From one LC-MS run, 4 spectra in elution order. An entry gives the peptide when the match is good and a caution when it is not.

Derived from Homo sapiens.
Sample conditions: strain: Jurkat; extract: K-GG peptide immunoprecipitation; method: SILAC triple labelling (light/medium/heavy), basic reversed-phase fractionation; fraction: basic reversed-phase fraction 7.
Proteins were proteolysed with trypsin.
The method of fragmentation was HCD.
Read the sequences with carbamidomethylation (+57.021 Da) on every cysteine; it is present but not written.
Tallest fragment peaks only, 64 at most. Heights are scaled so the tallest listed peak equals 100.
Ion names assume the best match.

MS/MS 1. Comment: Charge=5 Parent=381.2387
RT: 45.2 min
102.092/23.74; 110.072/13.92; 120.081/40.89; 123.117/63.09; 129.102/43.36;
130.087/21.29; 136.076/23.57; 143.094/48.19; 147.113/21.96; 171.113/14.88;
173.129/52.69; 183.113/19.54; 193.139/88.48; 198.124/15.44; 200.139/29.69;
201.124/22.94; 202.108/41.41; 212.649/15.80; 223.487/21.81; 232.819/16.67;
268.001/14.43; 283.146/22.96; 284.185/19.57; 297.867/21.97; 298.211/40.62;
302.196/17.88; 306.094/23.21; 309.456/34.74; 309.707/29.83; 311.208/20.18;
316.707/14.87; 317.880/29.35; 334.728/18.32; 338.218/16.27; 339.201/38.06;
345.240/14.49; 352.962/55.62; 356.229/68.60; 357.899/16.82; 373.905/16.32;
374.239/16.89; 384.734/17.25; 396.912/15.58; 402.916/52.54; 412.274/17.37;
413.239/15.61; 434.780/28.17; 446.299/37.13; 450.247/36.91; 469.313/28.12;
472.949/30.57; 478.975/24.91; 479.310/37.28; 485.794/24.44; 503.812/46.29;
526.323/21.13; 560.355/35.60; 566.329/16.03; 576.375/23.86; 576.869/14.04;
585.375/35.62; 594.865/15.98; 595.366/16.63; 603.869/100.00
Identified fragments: y1 +K 147.113, y7++ 446.299, y7+++ 297.867, y8++ +D 503.812, y9++ +L 560.355, y9+++ 373.905, y10++ +S 603.869, y10+++ 402.916, b3 +KLN 356.229, b4 +I 469.313, y1-H2O 129.102, y1-NH3 130.087, y10-H2O++ 594.865, b3-H2O 338.218, b3-NH3 339.201, b5-NH3 566.329, immonium H 110.072, y9+++ isotope 374.239, y10-H2O++ isotope 595.366
Leading candidate: KLNINISLDHKRPLIK (confidence 90%)
Monoisotopic mass: 1901.1575 Da | Cleavages seen: 7 of 15 | Precursor neutral mass: 1901.157 Da

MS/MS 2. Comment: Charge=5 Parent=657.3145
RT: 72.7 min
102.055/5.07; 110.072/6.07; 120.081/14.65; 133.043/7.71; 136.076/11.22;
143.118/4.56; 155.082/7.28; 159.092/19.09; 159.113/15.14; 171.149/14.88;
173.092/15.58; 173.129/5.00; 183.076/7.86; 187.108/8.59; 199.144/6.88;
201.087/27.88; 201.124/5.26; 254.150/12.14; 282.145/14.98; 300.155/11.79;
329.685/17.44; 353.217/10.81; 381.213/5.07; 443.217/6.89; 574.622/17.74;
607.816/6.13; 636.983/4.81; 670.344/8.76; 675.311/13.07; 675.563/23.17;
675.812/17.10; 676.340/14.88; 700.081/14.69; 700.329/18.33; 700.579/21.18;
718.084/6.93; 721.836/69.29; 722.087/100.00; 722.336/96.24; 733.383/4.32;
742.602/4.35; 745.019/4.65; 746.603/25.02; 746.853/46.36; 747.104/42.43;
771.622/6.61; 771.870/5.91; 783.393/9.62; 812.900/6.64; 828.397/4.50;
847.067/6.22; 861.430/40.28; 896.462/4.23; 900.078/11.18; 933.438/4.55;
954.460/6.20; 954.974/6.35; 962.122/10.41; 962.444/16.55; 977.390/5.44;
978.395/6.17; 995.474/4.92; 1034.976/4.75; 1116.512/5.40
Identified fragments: y5++ 329.685, y9++ 607.816, y10++ +H 676.340, y12++ +CL 812.900, y13++ +P 861.430, y13+++ 574.622, y14++ +W 954.460, y20+++ 900.078, b2 +EA 201.087, b3 +V 300.155, b2-H2O 183.076, b3-H2O 282.145, b4-H2O 381.213, a1 102.055, a2 173.092, immonium H 110.072, immonium C(cam) 133.043, immonium Y 136.076, immonium W 159.092
Leading candidate: EAVVSVCGHLYCWPCLHQWLETRPER (confidence 90%)
Monoisotopic mass: 3281.5321 Da | Cleavages seen: 9 of 25 | Precursor neutral mass: 3281.536 Da

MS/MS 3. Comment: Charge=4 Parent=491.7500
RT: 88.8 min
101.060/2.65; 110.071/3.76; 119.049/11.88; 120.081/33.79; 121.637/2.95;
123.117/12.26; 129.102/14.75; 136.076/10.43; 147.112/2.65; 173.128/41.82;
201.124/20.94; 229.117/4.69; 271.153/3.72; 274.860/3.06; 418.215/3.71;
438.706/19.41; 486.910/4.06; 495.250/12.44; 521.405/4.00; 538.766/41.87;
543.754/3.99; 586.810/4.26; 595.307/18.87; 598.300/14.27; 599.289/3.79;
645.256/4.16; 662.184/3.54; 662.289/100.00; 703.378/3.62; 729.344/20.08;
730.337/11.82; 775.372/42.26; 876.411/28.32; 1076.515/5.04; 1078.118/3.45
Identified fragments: y1 +K 147.112, y4 +CYK 598.300, y5 +M 729.344, y6 +F 876.411, y6++ 438.706, y7++ +L 495.250, y8 +S 1076.515, y8++ 538.766, y9++ +L 595.307, b2 +NR 271.153, b3 +F 418.215, b5 +ED 662.289, b6 +I 775.372, y1-H2O 129.102, b5-NH3 645.256, internal LS-CO 173.128, internal LS 201.124, internal DI 229.117, immonium F 120.081, immonium Y 136.076
Leading candidate: NRFEDILSLFMCYKK (confidence 99%)
Monoisotopic mass: 1962.9696 Da | Cleavages seen: 10 of 14 | Precursor neutral mass: 1962.971 Da

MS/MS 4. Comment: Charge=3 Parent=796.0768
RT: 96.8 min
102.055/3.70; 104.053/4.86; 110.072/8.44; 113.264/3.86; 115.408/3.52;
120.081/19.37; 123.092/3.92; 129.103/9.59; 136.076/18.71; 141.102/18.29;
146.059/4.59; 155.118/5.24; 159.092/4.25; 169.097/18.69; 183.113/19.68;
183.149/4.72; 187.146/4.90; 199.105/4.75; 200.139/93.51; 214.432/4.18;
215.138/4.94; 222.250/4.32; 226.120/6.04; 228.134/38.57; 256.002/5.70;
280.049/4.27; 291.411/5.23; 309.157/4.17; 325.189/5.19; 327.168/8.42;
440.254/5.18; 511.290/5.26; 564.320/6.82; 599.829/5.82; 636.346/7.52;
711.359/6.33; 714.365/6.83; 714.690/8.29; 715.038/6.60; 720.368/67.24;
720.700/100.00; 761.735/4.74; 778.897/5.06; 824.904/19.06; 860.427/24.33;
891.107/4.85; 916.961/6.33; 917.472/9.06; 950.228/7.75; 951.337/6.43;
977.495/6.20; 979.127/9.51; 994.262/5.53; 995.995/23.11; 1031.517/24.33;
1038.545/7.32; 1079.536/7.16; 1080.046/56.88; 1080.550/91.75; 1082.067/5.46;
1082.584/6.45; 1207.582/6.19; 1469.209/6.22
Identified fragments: y6 636.346, y9 +FGH 977.495, y11 +ET 1207.582, y15++ 824.904, y16++ +A 860.427, y17++ +L 916.961, y19++ +GT 995.995, y20++ +A 1031.517, y21++ +P 1080.046, y21+++ 720.368, b2 +NL 228.134, b3 +P 325.189, a2 200.139, internal PAG 226.120, internal PAGT 327.168, internal PAGTLA 511.290, immonium E 102.055, immonium H 110.072, immonium F 120.081, y21+++ isotope 720.700, y21++ isotope 1080.550
Leading candidate: NLPAGTLAAQLQ[+0.9840]ETFGHFGSLGR (confidence 45%); else NLPAGTLAAQ[+0.9840]LQETFGHFGSLGR (confidence 45%)
Same sequence; the site is what is uncertain.
Precursor neutral mass: 2385.209 Da